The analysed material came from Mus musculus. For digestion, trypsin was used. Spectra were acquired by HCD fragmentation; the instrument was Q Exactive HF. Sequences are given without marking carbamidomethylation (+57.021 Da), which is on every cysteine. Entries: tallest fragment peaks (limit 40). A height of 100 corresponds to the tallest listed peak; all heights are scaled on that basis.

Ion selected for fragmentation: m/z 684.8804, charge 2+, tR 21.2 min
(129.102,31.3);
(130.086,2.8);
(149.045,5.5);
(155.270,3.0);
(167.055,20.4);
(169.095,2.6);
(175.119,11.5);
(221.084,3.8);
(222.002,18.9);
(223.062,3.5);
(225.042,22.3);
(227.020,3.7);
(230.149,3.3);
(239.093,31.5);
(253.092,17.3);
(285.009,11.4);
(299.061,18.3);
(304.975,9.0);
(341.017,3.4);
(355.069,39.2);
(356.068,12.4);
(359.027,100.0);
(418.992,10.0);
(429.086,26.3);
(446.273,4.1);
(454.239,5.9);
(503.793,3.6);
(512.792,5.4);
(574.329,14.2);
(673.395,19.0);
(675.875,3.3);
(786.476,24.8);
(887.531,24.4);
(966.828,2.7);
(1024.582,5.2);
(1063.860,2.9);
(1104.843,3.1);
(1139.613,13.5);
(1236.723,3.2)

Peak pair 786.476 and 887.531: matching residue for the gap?
Taking the difference yields 101.055, in agreement with threonine (T), residue mass 101.048.

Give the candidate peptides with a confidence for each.
1) TKDHTLVQTVAR - 99%

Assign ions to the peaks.
y_1 175.119; y_4 446.273; y_5 574.329; y_6 673.395; y_7 786.476; y_8 887.531; y_9 1024.582; y_9(2+) 512.792; y_10 1139.613; b_2 230.149; y_9-H2O(2+) 503.793; parent-H2O(2+) 675.875

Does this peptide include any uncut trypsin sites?
The chain stayed uncut after K2, which makes 1.